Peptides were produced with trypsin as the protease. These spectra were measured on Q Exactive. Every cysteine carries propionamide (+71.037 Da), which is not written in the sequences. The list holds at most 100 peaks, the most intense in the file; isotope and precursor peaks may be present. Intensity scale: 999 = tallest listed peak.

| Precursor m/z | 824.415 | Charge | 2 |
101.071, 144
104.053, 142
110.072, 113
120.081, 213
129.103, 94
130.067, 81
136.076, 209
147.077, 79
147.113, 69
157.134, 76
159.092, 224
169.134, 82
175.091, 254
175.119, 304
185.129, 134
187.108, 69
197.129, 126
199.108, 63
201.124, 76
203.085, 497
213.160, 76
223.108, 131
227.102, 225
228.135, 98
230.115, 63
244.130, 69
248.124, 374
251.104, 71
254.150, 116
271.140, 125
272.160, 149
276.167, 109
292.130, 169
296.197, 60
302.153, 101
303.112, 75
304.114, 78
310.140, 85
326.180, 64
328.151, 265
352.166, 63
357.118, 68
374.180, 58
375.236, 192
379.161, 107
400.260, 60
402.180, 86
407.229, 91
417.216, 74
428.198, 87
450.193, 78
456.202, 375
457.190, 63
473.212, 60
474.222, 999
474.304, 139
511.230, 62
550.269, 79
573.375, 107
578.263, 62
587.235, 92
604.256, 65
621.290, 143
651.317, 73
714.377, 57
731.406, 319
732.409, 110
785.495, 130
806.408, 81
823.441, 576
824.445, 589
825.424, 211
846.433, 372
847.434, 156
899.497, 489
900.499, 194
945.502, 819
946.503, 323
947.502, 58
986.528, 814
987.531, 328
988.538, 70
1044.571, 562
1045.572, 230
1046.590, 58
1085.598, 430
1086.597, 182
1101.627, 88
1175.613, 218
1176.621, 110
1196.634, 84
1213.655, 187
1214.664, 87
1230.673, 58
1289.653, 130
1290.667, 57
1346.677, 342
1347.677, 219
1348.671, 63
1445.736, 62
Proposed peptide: MAVGNMVVDQEVVTR
Confidence: very strong
Elemental formula: C68H118N20O23S2
Theoretical neutral mass: 1646.8120 Da
Cleavages seen: 12 of 14
Precursor neutral mass: 1646.815 Da
Stretches of unproven order: M1-A2, Q10-E11
What each peak is: y8 (945.502) | y9 (1044.571) | b2 (203.085) | y7 (846.433) | y12 (1346.677) | y8 iso1 (946.503) | y6 (731.406) | y1 (175.119) | a2 (175.091) | y9 iso1 (1045.572) | y12 iso1 (1347.677) | y10 (1175.613) | y3 (375.236) | y7 iso1 (847.434) | Imm-Q (101.071) | Imm-M (104.053) | y4 (474.304) | y11 (1289.653) | VGN internal (271.140) | y10 iso1 (1176.621) | y6 iso1 (732.409) | y2 (276.167) | b3 (302.153) | AVG internal (228.135) | b6-NH3 (587.235) | VGNM internal (402.180) | GNM internal (303.112) | b6 (604.256) | y12 iso2 (1348.671) | y13 (1445.736) | y8 iso2 (947.502) | y11 iso1 (1290.667) | y6-NH3 (714.377)